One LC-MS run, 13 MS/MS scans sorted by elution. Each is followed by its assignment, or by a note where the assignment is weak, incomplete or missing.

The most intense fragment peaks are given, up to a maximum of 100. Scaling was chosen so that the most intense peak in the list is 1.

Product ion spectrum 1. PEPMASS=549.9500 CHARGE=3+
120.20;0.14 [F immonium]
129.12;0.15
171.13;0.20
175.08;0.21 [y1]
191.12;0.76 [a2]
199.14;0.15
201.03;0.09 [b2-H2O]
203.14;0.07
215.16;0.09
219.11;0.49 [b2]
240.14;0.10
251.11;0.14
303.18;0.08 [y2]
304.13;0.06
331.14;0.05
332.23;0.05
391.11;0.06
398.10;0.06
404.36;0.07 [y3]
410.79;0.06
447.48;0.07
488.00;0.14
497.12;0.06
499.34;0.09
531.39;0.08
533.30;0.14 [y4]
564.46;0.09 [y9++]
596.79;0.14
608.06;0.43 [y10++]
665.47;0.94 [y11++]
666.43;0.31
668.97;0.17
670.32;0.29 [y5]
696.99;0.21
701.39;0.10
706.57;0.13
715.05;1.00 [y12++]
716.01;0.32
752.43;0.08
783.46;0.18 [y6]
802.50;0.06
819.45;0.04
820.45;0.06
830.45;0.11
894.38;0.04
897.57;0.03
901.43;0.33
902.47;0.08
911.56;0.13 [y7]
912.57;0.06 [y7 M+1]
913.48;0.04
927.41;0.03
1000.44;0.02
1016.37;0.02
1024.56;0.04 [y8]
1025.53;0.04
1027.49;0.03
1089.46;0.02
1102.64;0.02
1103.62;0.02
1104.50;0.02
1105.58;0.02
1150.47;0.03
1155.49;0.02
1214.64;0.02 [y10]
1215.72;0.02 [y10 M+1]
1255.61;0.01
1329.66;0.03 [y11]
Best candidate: AFVDSCLQLHETKR at M+1 (90%)

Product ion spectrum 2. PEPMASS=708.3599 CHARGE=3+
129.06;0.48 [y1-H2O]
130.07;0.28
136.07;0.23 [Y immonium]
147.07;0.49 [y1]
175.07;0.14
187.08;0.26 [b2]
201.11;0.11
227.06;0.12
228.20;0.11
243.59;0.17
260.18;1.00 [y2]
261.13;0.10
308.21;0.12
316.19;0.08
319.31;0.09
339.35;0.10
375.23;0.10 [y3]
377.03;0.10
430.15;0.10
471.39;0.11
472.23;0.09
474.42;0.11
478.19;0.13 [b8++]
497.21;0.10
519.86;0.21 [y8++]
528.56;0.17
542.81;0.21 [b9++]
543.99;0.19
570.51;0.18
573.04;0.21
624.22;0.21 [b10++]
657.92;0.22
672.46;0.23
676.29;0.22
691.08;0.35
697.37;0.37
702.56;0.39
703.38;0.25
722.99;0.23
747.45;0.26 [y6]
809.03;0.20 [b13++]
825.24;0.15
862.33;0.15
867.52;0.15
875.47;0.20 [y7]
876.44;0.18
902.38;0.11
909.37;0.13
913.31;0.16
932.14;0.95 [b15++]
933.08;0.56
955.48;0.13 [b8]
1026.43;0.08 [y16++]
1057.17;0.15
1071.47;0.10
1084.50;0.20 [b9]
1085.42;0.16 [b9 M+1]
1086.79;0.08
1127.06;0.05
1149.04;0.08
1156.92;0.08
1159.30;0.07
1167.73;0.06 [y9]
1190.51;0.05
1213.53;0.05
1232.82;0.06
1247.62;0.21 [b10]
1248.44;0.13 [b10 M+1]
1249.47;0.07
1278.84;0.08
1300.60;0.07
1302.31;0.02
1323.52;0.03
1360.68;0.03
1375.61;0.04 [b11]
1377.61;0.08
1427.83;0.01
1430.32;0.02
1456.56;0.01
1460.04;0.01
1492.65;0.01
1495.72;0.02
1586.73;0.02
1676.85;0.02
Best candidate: ADIERQNQEYKQLMDIK at M+1 (99%)

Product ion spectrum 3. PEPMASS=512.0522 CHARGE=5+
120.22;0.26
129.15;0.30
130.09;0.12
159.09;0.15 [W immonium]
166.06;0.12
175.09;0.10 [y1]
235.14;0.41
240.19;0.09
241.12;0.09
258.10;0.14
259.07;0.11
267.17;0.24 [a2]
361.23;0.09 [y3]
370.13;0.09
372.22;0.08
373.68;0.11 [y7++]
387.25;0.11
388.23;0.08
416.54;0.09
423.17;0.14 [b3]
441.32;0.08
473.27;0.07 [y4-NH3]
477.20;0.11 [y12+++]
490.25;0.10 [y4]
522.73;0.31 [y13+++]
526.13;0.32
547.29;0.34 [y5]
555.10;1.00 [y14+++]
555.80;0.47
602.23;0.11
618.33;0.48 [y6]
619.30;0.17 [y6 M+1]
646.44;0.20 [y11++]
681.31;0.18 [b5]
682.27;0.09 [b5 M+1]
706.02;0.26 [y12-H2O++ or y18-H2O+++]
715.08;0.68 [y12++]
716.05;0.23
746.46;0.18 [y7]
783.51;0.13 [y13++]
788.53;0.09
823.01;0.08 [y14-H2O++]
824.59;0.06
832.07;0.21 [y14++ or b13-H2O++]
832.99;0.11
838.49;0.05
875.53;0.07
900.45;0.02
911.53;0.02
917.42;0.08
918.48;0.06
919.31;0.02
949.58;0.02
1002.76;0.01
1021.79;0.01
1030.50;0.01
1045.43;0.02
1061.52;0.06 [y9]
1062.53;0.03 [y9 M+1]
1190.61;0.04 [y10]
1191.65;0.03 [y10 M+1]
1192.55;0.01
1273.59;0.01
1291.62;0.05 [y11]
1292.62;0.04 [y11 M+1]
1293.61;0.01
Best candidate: FFQEEVIPHHTEWEKAGEVSR at M+1 (99%)

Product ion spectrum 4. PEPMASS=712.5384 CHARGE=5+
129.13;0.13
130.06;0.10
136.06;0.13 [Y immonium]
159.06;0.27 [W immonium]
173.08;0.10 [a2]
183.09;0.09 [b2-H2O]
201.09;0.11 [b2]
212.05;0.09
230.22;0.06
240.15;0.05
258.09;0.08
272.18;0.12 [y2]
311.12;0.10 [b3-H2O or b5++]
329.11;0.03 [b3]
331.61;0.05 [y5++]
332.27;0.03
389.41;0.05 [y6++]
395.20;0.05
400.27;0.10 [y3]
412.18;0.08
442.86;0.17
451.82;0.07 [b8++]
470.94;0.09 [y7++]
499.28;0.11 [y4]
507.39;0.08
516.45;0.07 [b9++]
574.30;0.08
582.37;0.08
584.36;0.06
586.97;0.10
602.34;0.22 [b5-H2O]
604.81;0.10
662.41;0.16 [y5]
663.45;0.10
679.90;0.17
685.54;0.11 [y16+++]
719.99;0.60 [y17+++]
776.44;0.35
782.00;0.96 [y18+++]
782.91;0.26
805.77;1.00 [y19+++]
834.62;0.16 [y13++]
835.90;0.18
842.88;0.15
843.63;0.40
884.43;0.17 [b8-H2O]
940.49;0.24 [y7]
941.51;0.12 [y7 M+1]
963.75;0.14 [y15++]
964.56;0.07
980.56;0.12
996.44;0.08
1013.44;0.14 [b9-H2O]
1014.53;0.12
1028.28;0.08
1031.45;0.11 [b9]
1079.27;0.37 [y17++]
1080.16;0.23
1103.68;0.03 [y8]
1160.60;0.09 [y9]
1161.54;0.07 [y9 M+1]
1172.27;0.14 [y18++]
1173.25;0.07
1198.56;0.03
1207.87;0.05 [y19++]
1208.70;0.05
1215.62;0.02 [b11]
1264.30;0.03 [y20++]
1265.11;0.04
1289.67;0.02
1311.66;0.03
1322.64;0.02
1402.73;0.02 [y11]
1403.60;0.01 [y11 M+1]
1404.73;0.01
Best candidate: EAQKYPNAELAWCQEEHKNQGYYDYVKPR at M+1 (85%)

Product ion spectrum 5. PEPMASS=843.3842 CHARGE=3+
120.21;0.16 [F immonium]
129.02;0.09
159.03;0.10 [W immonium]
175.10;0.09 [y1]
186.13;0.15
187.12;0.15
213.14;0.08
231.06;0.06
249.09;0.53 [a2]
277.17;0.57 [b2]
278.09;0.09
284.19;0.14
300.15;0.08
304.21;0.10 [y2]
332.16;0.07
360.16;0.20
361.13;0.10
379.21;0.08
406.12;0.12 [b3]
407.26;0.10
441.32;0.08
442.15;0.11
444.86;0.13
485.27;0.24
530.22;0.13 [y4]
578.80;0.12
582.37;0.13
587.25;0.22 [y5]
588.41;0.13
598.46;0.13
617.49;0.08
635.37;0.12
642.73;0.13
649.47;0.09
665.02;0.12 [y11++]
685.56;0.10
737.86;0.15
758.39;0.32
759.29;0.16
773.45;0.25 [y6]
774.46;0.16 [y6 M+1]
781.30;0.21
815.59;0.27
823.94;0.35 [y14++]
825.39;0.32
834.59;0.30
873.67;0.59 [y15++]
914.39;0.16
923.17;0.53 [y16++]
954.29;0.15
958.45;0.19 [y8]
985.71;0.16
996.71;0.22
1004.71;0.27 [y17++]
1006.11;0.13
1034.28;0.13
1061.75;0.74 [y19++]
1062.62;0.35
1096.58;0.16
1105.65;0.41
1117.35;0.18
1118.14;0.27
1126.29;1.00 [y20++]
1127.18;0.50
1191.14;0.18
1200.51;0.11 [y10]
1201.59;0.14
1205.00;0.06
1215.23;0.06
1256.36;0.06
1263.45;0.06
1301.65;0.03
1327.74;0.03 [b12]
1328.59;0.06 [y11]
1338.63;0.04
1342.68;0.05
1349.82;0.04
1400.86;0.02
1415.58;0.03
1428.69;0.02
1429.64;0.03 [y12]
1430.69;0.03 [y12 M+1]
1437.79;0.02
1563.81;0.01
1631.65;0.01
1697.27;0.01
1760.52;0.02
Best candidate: FEEGGYVVCNTKQNGQWGPEER at M+1 (90%)

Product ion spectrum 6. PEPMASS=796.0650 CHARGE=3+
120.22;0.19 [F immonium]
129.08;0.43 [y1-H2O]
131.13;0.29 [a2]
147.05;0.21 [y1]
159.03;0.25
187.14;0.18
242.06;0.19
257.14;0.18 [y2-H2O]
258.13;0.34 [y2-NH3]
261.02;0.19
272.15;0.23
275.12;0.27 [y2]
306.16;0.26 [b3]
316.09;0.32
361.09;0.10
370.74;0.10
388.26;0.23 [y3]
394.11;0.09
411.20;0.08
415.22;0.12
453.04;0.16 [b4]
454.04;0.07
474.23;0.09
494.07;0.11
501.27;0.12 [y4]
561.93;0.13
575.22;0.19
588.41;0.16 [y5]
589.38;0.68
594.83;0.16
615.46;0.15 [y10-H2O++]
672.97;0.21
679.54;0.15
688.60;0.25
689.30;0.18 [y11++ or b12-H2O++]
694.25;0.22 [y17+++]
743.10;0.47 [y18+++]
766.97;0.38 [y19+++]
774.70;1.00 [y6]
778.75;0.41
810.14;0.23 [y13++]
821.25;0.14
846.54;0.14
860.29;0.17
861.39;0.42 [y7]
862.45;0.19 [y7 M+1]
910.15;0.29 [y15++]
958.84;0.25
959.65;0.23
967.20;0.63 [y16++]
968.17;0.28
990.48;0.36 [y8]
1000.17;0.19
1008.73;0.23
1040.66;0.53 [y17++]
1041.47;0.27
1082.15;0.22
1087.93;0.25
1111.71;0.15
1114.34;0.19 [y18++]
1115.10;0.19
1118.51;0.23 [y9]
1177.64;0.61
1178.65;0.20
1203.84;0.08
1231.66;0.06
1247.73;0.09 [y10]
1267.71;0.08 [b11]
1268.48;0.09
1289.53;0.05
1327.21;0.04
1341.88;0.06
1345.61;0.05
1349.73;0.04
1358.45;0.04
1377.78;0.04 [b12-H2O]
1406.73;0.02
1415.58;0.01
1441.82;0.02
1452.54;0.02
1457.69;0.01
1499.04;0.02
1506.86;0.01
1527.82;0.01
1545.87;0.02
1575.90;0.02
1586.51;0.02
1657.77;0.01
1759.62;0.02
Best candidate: SAFM[Oxidation]NSLNKEEKESWSLLQK at M+1 (99%)

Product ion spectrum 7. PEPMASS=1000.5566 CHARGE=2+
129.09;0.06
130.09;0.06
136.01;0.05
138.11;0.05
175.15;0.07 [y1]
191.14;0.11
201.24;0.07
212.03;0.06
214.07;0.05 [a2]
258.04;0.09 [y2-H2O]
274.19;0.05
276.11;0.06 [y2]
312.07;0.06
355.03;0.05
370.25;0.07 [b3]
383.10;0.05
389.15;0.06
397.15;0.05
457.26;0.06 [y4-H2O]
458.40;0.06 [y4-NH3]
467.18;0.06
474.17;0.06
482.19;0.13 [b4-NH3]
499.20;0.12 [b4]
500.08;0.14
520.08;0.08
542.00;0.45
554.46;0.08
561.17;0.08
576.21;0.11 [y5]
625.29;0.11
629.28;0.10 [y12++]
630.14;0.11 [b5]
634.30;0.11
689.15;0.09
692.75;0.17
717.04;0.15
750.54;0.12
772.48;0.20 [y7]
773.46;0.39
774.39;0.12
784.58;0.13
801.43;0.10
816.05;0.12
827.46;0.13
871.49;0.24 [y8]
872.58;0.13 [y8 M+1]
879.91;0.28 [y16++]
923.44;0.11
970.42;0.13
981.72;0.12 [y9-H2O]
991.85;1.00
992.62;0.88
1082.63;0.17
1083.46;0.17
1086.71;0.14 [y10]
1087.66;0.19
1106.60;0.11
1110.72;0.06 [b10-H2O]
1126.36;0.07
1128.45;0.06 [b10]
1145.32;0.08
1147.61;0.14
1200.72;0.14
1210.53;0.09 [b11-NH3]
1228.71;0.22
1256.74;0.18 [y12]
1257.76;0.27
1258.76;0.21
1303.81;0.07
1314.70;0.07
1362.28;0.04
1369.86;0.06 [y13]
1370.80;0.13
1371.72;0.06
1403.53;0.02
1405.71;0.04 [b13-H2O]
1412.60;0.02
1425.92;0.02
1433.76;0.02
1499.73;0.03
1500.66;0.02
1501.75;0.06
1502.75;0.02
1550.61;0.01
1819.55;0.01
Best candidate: QLQEMLGLSKVPVTQATR at M+1 (95%) / QLQEMLGLSKVPVTQ[Deamidated]ATR (5%)
The extra dalton could be deamidation or an isotope peak.

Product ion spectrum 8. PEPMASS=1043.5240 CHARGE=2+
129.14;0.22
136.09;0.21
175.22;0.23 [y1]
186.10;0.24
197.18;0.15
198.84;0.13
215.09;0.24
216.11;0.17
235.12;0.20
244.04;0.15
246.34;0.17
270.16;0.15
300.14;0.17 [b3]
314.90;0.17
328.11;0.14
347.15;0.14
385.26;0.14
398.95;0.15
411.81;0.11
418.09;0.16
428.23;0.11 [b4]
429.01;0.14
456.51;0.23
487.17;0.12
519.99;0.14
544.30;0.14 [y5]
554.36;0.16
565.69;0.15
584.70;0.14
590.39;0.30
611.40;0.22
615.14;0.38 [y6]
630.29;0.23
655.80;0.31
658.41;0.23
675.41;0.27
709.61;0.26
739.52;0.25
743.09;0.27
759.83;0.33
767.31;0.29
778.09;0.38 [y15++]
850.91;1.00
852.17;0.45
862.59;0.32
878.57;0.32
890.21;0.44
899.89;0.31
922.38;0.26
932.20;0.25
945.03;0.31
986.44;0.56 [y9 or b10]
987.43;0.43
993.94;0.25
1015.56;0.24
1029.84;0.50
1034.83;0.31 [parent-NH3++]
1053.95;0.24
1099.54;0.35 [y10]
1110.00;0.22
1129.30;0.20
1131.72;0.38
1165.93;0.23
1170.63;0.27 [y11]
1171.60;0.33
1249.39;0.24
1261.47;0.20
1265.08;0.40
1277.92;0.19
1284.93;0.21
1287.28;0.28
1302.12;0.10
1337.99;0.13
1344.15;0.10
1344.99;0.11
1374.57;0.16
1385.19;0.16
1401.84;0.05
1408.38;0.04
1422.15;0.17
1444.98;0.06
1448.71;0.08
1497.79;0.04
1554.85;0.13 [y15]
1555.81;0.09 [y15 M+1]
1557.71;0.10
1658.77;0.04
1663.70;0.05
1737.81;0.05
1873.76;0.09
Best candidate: IADQCPSSLAIQENANALAR at M+1 (70%) / IADQCPSSLAIQEN[+0.9840]ANALAR (15%)
The extra dalton could be deamidation or an isotope peak.

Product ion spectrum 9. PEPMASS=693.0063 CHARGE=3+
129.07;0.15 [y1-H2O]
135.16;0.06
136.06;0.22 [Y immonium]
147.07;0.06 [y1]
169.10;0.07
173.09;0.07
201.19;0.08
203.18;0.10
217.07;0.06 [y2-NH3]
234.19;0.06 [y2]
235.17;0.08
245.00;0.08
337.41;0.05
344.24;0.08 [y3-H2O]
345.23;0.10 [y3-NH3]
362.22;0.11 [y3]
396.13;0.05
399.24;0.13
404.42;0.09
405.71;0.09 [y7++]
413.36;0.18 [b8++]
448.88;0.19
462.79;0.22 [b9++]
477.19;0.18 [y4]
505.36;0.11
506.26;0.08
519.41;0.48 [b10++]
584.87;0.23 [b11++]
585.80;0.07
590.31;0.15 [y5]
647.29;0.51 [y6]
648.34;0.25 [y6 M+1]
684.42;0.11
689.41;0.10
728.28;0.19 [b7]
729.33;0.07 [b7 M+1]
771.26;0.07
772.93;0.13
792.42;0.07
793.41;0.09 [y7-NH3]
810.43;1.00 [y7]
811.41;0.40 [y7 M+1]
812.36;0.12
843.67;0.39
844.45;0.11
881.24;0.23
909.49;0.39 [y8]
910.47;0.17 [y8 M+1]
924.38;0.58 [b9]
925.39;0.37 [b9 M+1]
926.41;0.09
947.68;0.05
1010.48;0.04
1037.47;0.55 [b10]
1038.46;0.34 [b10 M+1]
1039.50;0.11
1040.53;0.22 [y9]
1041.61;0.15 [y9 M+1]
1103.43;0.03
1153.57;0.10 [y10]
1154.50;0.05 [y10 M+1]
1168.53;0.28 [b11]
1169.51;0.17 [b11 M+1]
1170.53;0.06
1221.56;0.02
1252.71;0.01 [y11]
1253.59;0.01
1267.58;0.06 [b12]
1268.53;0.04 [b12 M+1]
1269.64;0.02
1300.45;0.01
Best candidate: YGPHADSPVLMVYGLDQSK (99%)

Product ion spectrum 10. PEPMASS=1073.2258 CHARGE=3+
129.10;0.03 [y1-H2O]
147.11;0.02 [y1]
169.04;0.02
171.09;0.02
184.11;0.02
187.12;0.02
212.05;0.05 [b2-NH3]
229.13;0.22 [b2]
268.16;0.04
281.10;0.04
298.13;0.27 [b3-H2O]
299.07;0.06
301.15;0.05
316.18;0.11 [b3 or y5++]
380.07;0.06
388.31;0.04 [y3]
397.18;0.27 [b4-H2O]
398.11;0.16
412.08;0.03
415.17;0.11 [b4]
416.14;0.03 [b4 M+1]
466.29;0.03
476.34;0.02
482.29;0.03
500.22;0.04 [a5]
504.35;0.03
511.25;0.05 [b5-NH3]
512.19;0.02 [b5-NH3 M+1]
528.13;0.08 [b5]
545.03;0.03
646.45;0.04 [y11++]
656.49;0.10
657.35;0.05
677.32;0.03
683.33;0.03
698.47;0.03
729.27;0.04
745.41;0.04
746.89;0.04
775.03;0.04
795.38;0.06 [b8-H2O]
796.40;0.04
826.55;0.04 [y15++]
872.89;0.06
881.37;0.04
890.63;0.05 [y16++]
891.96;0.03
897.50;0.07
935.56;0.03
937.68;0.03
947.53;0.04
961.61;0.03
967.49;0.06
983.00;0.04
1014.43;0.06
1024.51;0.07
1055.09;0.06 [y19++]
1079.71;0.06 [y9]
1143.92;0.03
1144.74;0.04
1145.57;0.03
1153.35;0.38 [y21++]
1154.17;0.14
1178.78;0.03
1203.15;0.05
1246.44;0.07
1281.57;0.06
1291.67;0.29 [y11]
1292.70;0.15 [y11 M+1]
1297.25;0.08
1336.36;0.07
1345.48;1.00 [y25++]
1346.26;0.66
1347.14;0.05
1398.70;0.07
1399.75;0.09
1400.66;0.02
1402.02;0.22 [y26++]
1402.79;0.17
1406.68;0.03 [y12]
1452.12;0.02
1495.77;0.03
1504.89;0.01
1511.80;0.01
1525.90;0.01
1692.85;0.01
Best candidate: NNSVLPTSVPVTLDKSSADPDLTFSQDLKK at M+1 (98%)

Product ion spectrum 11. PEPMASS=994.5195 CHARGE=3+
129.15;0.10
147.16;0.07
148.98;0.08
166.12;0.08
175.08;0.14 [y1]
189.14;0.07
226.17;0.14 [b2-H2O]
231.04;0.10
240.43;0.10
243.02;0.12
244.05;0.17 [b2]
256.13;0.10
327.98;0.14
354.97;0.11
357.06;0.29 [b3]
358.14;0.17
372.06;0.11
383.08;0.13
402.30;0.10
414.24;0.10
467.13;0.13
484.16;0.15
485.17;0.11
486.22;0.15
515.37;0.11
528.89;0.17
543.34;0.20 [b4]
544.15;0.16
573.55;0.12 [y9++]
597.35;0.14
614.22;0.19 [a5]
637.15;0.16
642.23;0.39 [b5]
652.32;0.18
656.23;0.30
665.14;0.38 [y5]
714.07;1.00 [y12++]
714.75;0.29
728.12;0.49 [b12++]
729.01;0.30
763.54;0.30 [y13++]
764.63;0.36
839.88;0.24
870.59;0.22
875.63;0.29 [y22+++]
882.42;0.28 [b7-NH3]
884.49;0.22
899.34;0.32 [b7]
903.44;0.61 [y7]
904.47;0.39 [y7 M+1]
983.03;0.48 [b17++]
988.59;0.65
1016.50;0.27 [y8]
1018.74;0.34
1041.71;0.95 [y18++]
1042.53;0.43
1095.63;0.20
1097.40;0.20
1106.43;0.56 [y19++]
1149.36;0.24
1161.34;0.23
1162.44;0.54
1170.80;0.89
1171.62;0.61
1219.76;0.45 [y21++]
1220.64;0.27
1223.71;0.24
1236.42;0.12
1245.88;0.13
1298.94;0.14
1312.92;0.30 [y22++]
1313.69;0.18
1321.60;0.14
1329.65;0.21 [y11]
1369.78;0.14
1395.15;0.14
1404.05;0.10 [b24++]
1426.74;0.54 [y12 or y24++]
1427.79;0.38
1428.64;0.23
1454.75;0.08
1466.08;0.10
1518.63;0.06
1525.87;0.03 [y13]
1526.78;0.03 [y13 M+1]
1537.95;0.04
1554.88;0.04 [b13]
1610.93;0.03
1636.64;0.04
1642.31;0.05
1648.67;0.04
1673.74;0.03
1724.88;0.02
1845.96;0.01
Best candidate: KDIWVQEPESKDVPALEITHTFLER at M+1 (99%)

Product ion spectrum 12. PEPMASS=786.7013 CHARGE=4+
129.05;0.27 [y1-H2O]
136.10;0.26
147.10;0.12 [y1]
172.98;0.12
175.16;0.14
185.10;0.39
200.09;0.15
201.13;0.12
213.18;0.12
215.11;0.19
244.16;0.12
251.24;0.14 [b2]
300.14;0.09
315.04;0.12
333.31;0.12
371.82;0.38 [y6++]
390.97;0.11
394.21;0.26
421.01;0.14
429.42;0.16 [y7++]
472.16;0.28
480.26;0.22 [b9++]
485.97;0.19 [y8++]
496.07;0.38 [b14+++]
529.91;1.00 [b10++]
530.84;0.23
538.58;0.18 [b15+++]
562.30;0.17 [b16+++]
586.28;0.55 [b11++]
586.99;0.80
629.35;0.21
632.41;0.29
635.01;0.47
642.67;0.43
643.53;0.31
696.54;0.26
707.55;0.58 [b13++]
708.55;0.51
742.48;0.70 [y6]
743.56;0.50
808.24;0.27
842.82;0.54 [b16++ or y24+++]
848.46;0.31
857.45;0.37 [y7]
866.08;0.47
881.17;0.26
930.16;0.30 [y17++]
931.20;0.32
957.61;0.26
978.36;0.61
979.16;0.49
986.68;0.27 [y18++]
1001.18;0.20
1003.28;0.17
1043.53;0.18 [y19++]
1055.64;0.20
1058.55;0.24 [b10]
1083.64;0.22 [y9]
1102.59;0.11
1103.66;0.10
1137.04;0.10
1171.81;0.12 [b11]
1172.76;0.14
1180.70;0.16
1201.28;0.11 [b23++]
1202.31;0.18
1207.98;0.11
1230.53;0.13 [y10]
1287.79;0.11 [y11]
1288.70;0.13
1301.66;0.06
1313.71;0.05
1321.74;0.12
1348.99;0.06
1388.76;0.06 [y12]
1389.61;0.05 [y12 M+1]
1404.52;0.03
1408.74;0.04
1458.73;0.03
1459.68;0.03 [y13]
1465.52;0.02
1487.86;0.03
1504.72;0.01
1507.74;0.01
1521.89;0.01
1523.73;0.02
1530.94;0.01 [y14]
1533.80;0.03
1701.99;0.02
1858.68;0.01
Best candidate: HILRPGTALVLLEAQAATGFIIDPVENRK at M+1 (95%) / HILRPGTALVLLEAQ[Deamidated]AATGFIIDPVENRK (5%)
The extra dalton could be deamidation or an isotope peak.

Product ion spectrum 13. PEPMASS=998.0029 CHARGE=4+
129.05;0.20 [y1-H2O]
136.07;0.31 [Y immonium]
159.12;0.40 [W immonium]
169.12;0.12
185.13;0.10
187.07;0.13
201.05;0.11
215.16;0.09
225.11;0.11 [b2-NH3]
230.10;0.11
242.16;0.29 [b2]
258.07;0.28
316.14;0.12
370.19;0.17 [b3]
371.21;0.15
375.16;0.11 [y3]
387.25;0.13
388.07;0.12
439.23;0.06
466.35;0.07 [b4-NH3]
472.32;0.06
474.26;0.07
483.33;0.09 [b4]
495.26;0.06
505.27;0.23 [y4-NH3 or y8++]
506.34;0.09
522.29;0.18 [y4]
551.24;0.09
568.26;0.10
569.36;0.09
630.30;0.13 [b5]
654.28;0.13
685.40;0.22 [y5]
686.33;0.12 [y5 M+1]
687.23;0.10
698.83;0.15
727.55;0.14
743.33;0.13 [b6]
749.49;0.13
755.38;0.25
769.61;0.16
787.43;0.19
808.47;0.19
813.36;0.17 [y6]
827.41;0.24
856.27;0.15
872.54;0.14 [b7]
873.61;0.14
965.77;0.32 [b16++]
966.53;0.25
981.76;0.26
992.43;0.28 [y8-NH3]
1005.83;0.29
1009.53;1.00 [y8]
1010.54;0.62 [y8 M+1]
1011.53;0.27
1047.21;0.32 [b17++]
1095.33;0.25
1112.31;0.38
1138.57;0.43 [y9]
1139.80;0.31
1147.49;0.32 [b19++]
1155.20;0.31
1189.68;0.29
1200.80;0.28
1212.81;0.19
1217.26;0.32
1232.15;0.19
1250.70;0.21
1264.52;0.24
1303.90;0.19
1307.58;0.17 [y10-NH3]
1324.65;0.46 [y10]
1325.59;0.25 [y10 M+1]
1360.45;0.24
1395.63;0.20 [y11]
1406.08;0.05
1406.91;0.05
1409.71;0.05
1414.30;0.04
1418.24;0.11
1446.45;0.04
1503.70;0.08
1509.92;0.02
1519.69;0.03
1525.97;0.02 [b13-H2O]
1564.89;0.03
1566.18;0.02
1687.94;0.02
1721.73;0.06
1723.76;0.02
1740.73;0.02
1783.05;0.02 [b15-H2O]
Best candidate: LQQLFIELTLKSEQEEYEAEGIAWEPVQYFNNK at M+2 (98%)

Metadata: Species sampled: Mus musculus. Conditions of this sample: strain: C57BL/6; material: jejunum enterocytes. Proteins were digested with trypsin. The spectra were recorded with HCD fragmentation. Expect fragment mass errors of up to 0.5 m/z.